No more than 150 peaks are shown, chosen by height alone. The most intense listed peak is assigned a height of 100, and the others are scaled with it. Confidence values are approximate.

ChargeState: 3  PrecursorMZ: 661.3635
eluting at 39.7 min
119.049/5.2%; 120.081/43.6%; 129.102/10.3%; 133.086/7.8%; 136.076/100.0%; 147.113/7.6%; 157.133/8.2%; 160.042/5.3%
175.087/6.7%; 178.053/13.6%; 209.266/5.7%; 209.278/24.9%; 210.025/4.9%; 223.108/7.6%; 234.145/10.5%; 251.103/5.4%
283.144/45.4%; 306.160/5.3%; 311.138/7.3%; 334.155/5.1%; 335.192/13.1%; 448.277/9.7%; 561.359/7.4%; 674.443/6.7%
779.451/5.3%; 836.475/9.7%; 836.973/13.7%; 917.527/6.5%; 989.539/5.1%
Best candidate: YFNGQRSVLGDALILTSK (0.99)
Elemental formula: C89H144N24O27; Monoisotopic mass: 1981.0633 Da; Matched intensity: 73%; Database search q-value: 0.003; Precursor neutral mass: 1981.069 Da; Residues the ladder does not order: Y1-F2, G4-L9, G10-A12
Ions assigned: 120.08 = F immonium, 129.10 = y1-H2O, 136.08 = Y immonium, 147.11 = y1, 234.15 = y2, 283.14 = a2, 311.14 = b2, 335.19 = y3, 448.28 = y4, 561.36 = y5, 674.44 = y6, 779.45 = y15++, 836.48 = y16++, 836.97 = y16++ isotope, 917.53 = y9

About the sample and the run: The material is from Macrostomum lignano. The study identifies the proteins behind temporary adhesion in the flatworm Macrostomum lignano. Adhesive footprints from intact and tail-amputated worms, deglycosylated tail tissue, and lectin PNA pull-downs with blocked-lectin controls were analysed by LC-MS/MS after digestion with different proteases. Sample details: strain: DV1; material: adhesive footprints. The protease here was trypsin. Instrument = Q Exactive; fragmentation = HCD.